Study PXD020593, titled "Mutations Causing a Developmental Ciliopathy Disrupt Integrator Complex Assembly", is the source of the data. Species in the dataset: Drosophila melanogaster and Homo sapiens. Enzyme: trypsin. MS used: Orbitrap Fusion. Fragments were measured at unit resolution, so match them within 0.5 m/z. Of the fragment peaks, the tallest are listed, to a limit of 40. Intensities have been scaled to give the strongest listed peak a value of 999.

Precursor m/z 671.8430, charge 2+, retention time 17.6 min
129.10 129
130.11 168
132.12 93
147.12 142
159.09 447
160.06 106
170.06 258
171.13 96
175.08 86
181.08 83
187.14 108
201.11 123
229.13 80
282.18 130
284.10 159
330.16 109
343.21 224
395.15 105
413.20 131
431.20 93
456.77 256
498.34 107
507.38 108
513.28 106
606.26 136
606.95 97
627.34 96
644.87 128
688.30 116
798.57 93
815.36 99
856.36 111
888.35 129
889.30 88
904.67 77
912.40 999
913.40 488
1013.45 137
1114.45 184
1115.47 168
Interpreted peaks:
175.08,y1 +R
513.28,y4 +PLQ
627.34,y5 +N
815.36,y7 +ST
912.40,y8 +P
456.77,y8^2
1013.45,y9 +T
507.38,y9^2
1114.45,y10 +T
606.26,y11^2 +P
229.13,b2 +MP
330.16,b3 +T
431.20,b4 +T
413.20,b4-H2O
201.11,a2
688.30,a7
913.40,y8 isotope
Candidate: MPTTPSTNPLQR
Posterior probability: 99%
PTMs: none
Monoisotopic mass: 1341.6711 Da
Mass error: +0.3 ppm
Neutral mass: 1341.671 Da
Residues the ladder does not order: S6-T7, P9-Q11